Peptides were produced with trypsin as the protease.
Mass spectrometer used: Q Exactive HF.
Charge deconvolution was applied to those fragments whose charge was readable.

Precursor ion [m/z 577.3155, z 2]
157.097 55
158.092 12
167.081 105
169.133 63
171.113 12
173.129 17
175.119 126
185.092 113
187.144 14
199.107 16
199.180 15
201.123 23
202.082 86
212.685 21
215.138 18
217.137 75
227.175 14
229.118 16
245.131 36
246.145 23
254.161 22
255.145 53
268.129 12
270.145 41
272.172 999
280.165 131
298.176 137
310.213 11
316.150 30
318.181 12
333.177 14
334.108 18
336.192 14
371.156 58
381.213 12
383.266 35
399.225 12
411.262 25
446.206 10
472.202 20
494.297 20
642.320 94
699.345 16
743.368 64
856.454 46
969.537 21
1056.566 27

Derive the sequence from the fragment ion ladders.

Precursor at m/z 577.3155 and 2+, hence neutral mass 1152.616 Da.

y ions: C-terminus first, starting mass water plus a proton (19.018):
y1 175.119: +156.101 = R
y2 272.172: +97.053 = P
y? 642.320: +370.148 = a stretch that the mass alone does not identify
y? 743.368: +101.048 = T
y? 856.454: +113.086 = L/I
y? 969.537: +113.083 = L/I
y? 1056.566: +87.029 = S
End of the y ladder to MH+: 97.06 = P

Starting from a proton (1.007), the b series reads from the N-terminus:
b2 185.092: +184.085 = a gap that may be P + S (this step gives no order)
b3 298.176: +113.084 = L/I
b4 411.262: +113.086 = L/I

The steps fix PSLLT<370.148>PR, where a mass stands for residues that they leave open. Mass does not tell L from I, so L stands for either.

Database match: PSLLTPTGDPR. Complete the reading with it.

PTGD accounts for the 370.148 gap (calc. 370.149).
Calculated mass 1152.614 Da; observed 1152.616 Da.

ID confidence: confident
Peak annotations:
157.097 → a2
158.092 → y1-NH3
167.081 → b2-H2O
171.113 → internal-TP-CO
173.129 → internal-SL-CO
175.119 → y1
185.092 → b2
187.144 → internal-LT-CO
199.107 → internal-TP
199.180 → internal-LL-CO
201.123 → internal-SL
215.138 → internal-LT
227.175 → internal-LL
254.161 → y2-H2O
255.145 → y2-NH3
272.172 → y2
280.165 → b3-H2O
298.176 → b3
371.156 → internal-PTGD
383.266 → a4
411.262 → b4
494.297 → b5-H2O
642.320 → y6
743.368 → y7
856.454 → y8
969.537 → y9
1056.566 → y10